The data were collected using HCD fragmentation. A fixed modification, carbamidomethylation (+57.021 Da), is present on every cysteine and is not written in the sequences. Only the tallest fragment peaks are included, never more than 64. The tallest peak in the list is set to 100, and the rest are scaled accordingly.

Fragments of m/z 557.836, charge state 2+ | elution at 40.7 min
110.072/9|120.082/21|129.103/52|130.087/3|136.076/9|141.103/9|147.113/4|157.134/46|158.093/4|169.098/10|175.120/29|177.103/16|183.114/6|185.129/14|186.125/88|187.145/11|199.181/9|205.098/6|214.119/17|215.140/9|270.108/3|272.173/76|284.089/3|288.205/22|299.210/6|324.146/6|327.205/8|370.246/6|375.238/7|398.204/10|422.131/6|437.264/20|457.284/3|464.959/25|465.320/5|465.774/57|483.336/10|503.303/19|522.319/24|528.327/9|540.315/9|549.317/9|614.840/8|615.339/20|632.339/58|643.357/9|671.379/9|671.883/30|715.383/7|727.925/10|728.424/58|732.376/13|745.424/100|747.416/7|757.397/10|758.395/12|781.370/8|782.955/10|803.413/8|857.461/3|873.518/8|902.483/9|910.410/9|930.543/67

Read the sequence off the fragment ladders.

Neutral mass 1113.657 Da (precursor m/z 557.836, 2+).

Reading the y ions from the C-terminus, with water plus a proton (19.018) as the start:
y1 175.120: +156.102 = R
y2 288.205: +113.085 = L/I
y3 375.238: +87.033 = S
y5 632.339: +257.101 = a gap that could be A + W, or C(+57.02) + P, or E + Q
y6 745.424: +113.085 = L/I
y7 873.518: +128.094 = K
y8 930.543: +57.025 = G
What remains between the final y ion and the whole peptide (MH+)? 184.12 = a gap that could be A + L/I

In the b series, reading runs from the N-terminus and begins at a proton (1.007):
b2 185.129: +184.122 = a gap that could be A + L/I
b4 370.246: +185.117 = a gap that could be G + K
b5 483.336: +113.090 = L/I

From these steps alone: {184.122}GKL{257.101}SLR. Read L as L or I.

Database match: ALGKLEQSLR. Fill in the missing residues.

AL accounts for the 184.122 gap (calc. 184.121).
EQ accounts for the 257.101 gap (calc. 257.101).
Calculated mass 1113.651 Da; observed 1113.657 Da.

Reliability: confident
Assignments:
y1	175.120
y2	288.205
y3	375.238
y5	632.339
y6	745.424
y7	873.518
y7(2+)	437.264
y8	930.543
y8(2+)	465.774
y9(2+)	522.319
b2	185.129
b4	370.246
b5	483.336
y1-NH3	158.093
b5-H2O	465.320
a2	157.134
p-NH3(2+)	549.317
GK internal	186.125
LGK internal	299.210